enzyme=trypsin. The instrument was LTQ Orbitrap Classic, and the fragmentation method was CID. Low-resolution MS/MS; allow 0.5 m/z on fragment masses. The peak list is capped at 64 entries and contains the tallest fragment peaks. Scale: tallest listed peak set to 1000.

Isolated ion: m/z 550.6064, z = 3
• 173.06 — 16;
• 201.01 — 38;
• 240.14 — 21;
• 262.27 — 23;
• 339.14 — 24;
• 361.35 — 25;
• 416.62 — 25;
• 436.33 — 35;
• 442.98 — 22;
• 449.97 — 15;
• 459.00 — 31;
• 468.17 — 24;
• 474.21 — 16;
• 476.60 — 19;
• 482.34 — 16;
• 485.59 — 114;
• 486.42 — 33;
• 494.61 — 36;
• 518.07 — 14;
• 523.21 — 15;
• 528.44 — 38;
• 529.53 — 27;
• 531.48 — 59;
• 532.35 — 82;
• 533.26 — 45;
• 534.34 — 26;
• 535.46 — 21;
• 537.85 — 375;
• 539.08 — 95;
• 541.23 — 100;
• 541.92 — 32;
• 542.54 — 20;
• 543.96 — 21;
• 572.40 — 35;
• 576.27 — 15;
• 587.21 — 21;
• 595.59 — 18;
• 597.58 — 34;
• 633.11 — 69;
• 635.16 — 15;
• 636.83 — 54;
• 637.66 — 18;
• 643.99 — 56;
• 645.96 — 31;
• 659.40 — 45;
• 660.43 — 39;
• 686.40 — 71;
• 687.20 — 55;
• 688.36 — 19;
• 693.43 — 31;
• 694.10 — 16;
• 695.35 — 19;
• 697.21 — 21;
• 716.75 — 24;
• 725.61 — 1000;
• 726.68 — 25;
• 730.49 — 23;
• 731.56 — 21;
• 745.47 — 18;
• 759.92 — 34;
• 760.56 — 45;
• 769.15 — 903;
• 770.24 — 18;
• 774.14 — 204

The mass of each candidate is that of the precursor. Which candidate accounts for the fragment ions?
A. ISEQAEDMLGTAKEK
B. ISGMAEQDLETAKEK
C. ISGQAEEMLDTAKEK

C; ISGQAEEMLDTAKEK. Matched b and y ions stand at 7 for A, 7 for B and 9 for C.

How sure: very strong
Annotation: 201.01 b(2), 240.14 b(3)-H2O, 537.85 b(10)++, 725.61 y(13)++, 769.15 y(14)++